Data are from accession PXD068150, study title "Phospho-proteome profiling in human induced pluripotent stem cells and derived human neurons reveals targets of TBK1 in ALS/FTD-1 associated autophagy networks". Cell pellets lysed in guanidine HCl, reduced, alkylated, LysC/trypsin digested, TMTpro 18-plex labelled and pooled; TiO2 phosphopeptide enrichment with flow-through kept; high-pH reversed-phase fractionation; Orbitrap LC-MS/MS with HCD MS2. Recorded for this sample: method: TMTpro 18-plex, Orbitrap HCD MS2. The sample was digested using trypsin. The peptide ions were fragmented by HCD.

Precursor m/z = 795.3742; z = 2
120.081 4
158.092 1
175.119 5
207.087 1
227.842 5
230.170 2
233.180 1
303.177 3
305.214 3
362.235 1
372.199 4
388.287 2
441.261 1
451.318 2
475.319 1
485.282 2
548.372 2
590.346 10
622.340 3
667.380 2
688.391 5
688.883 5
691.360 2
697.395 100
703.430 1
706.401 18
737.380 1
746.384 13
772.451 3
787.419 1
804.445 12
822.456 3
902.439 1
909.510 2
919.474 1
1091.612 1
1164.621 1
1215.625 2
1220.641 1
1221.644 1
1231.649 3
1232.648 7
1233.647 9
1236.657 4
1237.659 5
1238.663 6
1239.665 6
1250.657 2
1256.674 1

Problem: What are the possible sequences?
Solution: (tmtpro)-GLDIS(ph)HIS(ph)QR
Posterior probability: 99%

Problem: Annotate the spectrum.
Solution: 158.092 y1-17, 175.119 y1, 303.177 y2, 305.214 intact tag, 362.235 b1, 372.199 y3-98, 475.319 b2, 485.282 y4-98, 590.346 b3, 622.340 y5-98, 703.430 b4, 746.384 parent-98^2, 772.451 b5-98, 909.510 b6-98